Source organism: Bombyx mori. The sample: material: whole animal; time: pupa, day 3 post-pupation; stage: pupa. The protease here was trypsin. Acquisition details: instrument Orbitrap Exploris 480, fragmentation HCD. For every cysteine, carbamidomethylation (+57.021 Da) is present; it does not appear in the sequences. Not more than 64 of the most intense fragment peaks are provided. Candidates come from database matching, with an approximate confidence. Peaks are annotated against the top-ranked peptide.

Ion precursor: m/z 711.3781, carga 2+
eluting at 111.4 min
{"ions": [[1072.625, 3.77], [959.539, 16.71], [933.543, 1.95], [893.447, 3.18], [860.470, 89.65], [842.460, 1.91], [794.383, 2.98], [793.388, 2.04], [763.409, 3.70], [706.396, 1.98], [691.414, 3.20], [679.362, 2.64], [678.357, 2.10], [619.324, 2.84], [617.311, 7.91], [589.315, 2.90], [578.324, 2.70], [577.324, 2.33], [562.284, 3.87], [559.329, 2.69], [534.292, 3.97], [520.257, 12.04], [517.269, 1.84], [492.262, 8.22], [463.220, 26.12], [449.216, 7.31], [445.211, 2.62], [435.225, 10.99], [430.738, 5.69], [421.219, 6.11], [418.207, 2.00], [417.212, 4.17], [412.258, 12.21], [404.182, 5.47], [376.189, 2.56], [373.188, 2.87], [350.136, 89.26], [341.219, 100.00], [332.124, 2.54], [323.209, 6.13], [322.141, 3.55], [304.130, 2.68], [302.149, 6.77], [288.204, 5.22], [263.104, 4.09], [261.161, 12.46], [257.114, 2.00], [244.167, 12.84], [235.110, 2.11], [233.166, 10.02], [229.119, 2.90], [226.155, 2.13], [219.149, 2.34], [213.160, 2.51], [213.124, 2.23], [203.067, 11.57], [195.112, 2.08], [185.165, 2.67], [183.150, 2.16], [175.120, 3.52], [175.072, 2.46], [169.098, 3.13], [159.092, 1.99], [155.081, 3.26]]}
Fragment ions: int(PG) 155.081, int(AP) 169.098, a2 175.072, int(LV-28) 185.165, int(PP) 195.112, b2 203.067, int(LV) 213.160, y2-18 226.155, int(FL-28) 233.166, int(DF-28) 235.110, y2 244.167, int(FL) 261.161, int(DF) 263.104, int(PGF) 302.149, a3 322.141, y3-18 323.209, b3-18 332.124, y3 341.219, b3 350.136, int(DFL) 376.189, y4 412.258, y8^2 430.738, a4 435.225, b4-18 445.211, b4 463.220, int(PGFFA) 520.257, a5 534.292, y5 559.329, b5 562.284, int(PGFFAP) 617.311, y6 706.396, y7 763.409, y8 860.470, y9 959.539, y10 1072.625
Interpretation: SDFLVPGFFAPPK
ID confidence: 99%
Modified residues: none; Calculated mass: 1420.7391 Da; Cleavages seen: 10 of 12; Species: Bombyx mori; Neutral mass: 1420.742 Da; Residues the ladder does not order: S1-D2, P12-K13